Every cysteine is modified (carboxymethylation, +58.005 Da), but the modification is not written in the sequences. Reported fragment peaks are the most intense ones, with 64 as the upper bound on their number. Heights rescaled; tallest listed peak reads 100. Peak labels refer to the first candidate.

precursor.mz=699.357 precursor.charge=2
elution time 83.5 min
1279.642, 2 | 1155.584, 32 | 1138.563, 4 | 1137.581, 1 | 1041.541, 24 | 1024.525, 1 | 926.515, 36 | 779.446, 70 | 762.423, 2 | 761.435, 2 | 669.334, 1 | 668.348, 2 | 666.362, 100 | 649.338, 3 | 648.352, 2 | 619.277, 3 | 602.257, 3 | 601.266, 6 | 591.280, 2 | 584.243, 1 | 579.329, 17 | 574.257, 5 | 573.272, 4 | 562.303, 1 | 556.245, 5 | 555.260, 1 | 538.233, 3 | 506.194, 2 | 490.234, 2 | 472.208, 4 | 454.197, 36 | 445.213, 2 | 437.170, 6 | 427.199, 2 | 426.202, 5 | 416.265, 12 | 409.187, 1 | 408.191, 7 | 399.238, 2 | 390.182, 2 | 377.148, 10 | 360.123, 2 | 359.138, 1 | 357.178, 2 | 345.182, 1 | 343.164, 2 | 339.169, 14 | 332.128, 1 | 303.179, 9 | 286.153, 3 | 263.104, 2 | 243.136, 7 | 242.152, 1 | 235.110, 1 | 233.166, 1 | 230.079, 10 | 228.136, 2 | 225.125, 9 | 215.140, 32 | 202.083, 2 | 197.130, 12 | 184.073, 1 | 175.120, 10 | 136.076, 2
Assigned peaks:
imm. Y 136.076
y1 175.120
int ND-CO 202.083
a2 215.140
b2-H2O 225.125
int LN 228.136
int ND 230.079
int DF-CO 235.110
int LQ 242.152
b2 243.136
int DF 263.104
y2-NH3 286.153
y2 303.179
b3-H2O 339.169
int LND 343.164
b3 357.178
int NDF 377.148
y3-NH3 399.238
y3 416.265
b4-H2O 454.197
b4 472.208
int LNDF 490.234
y4-NH3 562.303
y4 579.329
a5 591.280
b5-H2O 601.266
b5 619.277
y5-H2O 648.352
y5-NH3 649.338
y5 666.362
y6-H2O 761.435
y6-NH3 762.423
y6 779.446
y7 926.515
y8-NH3 1024.525
y8 1041.541
y9-H2O 1137.581
y9-NH3 1138.563
y9 1155.584
Assignment: ELNDFISYLQR
P(correct): 99%
Modifications: none | Elemental formula: C63H96N16O20 | Intensity explained: 87% | Cleavages seen: 9 of 10 | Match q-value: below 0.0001 | From protein: Protein disulfide-isomerase A3 (Pdia3, P27773) | Position in protein: 472-482 | Observed mass: 1396.699 Da | Residues the ladder does not order: E1-L2

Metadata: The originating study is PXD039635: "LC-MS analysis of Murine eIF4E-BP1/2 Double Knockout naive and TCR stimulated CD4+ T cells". Sample species: Mus musculus. Sample conditions: material: CD4+ T cells. Digestion: trypsin. Measurements were performed with Orbitrap Fusion as the instrument.